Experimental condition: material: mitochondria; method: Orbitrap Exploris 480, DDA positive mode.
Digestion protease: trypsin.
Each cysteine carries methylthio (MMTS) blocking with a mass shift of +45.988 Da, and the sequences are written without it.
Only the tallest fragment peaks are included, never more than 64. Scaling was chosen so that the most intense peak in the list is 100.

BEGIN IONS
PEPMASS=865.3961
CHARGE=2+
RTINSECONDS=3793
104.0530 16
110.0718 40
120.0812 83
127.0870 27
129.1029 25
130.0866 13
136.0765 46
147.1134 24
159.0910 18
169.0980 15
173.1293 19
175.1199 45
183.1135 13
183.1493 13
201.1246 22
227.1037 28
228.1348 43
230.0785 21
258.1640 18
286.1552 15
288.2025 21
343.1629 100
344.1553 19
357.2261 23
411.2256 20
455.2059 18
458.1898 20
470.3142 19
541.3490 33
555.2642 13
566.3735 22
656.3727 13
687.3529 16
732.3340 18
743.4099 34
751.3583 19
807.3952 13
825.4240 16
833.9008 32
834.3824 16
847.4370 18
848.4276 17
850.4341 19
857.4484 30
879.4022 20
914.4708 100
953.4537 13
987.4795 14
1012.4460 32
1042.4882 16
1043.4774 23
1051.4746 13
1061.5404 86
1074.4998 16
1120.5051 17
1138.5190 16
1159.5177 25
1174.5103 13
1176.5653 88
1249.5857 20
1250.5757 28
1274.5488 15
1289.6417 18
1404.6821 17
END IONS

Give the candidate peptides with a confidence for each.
{"LNDLDFGNSDAIS[Phospho]LR": 0.99}

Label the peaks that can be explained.
b3 343.1629; y9-H3PO4 914.4708; y11-H3PO4 1176.5653; y10-H3PO4 1061.5404; immonium F 120.0812; y1 175.1199; b2 228.1348; y7-H3PO4 743.4099; y5-H3PO4 541.3490; y9 1012.4460; y8-H3PO4 857.4484; y10 1159.5177; y3-H3PO4 357.2261; y2 288.2025; int ND 230.0785; int NDLD 458.1898; y4-H3PO4 470.3142; y12-H3PO4 1289.6417; y3 455.2059; y13-H3PO4 1404.6821; y11 1274.5488; y6-H3PO4 656.3727

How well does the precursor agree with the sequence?
Using the theoretical m/z of 865.3933, one obtains an error of +3.3 ppm.

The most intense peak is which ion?
For m/z 343.1629, the assignment is b3: the first 3 residues (LND), charge 1+.